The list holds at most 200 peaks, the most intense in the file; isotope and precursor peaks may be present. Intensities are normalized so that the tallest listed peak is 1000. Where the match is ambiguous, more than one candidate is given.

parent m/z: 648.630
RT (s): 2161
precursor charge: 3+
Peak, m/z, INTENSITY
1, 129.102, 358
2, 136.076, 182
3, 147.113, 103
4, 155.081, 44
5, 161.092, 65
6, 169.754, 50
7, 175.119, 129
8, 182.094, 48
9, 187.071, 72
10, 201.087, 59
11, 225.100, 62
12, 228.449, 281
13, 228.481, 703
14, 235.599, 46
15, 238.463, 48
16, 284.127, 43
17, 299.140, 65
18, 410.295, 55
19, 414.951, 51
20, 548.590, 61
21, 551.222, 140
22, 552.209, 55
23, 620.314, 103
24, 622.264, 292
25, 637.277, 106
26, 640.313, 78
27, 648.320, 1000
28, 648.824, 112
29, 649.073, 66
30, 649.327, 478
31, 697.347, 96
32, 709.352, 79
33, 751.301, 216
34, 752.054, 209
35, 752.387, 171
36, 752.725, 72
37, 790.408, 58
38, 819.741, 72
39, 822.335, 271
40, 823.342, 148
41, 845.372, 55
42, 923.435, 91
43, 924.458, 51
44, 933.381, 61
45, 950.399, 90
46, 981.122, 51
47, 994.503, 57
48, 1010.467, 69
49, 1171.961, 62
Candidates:
* IKADPDGPEAQAEACSGER (confidence 90%)
Calculated mass: 1942.8691 Da; Share of listed intensity explained: 23%; Cleavages seen: 8 of 18; Protein: H/ACA ribonucleoprotein complex subunit 2 (NHP2, Q9NX24); Residues: 4-22; Neutral mass: 1942.868 Da; Order taken from the database: I1-G7, P8-E9, C15-E18
Peak labels: {"175.119": "y1", "551.222": "y5", "622.264": "y6", "697.347": "b7", "751.301": "y7", "822.335": "y8", "823.342": "y8 13C", "923.435": "b9", "933.381": "y9-NH3", "950.399": "y9", "994.503": "b10"}

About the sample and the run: Organism(s): Homo sapiens. Sample details: strain: HEK-293T; material: nuclear extract; extract: mNeonGreen-Trap immunoprecipitation. Proteins were subjected to digestion with trypsin. The spectra come from Orbitrap Exploris 480, and fragmentation was by HCD.